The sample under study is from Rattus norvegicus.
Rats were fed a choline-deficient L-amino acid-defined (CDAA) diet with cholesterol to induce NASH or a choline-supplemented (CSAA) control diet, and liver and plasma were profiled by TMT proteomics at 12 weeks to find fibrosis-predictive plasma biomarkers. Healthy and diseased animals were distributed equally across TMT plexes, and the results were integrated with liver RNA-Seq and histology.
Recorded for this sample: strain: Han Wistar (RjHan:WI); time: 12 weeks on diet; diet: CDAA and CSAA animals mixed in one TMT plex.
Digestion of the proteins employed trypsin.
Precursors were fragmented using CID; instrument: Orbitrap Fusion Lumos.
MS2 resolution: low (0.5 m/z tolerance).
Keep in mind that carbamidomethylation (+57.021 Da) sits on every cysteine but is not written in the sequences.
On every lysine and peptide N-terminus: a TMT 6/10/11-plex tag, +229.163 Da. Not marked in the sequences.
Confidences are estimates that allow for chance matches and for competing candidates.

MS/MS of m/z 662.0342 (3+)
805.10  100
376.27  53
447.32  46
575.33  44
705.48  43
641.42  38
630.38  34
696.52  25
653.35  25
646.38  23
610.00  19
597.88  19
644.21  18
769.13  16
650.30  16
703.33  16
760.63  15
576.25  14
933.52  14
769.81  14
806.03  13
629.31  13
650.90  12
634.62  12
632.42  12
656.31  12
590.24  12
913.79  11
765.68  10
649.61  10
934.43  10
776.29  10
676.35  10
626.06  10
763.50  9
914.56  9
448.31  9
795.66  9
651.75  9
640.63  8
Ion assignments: 376.27 y1+, 447.32 y2+, 575.33 y3+ or b3+, 597.88 b10++, 629.31 y4-NH3+, 632.42 b11-H2O++, 641.42 b11++, 646.38 y4+, 656.31 p-H2O+++, 676.35 b4+, 696.52 b13-H2O++ or y13-H2O++, 703.33 y5+, 705.48 y13++ or b13++, 763.50 b5+, 805.10 b15++, 933.52 b7+, 934.43 b7+ iso1
Candidates, best first:
- VFVTSGLGGM[+15.9949]SGAQAK [high]
Mods: oxidation on M10
Chemical formula: C81[13C]8H148N20[15N]2O26S
Monoisotopic mass: 1983.0865 Da
Error: -2.9 ppm
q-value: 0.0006
Source protein: Urocanate hydratase (Uroc1, D3ZIC2)
Protein positions: 243-258
Residues whose order the peaks leave open: V1-T4, G6-L7, G8-M10, A13-Q14